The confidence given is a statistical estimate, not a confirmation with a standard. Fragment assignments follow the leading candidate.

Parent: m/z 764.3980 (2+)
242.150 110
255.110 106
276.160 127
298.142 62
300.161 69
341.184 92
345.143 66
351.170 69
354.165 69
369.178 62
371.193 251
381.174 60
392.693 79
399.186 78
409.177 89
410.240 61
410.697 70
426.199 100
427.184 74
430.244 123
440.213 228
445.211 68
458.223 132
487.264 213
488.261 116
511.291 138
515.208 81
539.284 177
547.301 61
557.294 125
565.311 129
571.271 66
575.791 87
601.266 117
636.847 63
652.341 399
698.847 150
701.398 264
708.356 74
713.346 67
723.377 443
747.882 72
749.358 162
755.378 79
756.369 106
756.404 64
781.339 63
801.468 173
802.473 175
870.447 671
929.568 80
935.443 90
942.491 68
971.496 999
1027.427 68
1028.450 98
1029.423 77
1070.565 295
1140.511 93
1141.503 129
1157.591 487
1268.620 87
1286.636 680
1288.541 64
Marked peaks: 565.31: y(4); 652.34: y(5); 723.38: y(6); 870.45: y(7); 971.50: y(8); 1070.57: y(9); 1157.59: y(10); 1286.64: y(11); 242.15: b(2); 371.19: b(3); 458.22: b(4); 557.29: b(5); 547.30: y(4)-H2O; 1268.62: y(11)-H2O; 698.85: y(12)-H2O++; 354.17: b(3)-NH3; 440.21: b(4)-H2O; 539.28: b(5)-H2O; 345.14: QES internal
Matches:
- IQESVTFASQVYR, probability 0.99
Modified residues: none | Elemental formula: C68H106N18O22 | Theoretical neutral mass: 1526.7729 Da | Cleavages seen: 8 of 12 | Protein: Ankyrin-2 (ANK2, Q01484) | Protein positions: 1307-1319 | Precursor neutral mass: 1526.781 Da | Specificity: one end was not made by the enzyme | Residues the ladder does not order: I1-Q2, Q10-R13

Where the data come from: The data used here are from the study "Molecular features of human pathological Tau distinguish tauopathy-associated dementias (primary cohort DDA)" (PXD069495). The sample originates from Homo sapiens. Experimental condition: material: cerebral cortex; clinical group: chronic traumatic encephalopathy; extract: sarkosyl-insoluble fraction. Peptides were produced with trypsin as the protease. Acquired on timsTOF Pro.